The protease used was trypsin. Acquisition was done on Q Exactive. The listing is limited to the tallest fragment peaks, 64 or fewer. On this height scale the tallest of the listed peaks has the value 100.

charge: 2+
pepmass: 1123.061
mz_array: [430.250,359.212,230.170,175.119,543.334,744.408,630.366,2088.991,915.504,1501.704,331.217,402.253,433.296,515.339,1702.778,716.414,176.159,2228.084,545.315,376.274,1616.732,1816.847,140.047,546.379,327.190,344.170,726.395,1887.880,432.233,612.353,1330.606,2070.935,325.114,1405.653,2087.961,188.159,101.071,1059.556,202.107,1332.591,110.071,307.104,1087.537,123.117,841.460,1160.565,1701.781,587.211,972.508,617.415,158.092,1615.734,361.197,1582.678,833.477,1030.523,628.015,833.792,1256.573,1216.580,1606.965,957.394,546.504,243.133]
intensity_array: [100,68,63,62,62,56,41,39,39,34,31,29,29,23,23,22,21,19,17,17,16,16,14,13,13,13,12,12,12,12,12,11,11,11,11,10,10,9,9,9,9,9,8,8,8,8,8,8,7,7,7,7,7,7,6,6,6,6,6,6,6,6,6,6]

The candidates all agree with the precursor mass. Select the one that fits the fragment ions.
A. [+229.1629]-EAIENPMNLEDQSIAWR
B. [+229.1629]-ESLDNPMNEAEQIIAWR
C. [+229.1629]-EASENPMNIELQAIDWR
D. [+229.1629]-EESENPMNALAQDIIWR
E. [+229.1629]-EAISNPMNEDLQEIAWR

Result: E, [+229.1629]-EAISNPMNEDLQEIAWR. How many b and y ions does each candidate match? 8 for A, 7 for B, 5 for C, 3 for D and 17 for E.

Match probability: 99%
Peak labels: y1 175.119; y2 361.197; y3 432.233; y4 545.315; y7 915.504; y8 1030.523; y12 1501.704; y13 1615.734; y14 1702.778; b1 359.212; b2 430.250; b3 543.334; b4 630.366; b5 744.408; b6 841.460; b7 972.508; b10 1330.606; y1-NH3 158.092; y2-NH3 344.170; y10-NH3 1256.573; b4-H2O 612.353; b5-H2O 726.395; a1 331.217; a2 402.253; a3 515.339; a5 716.414; int(EI) 243.133; int(PMNED) 587.211; immonium Q 101.071; whole tag 230.170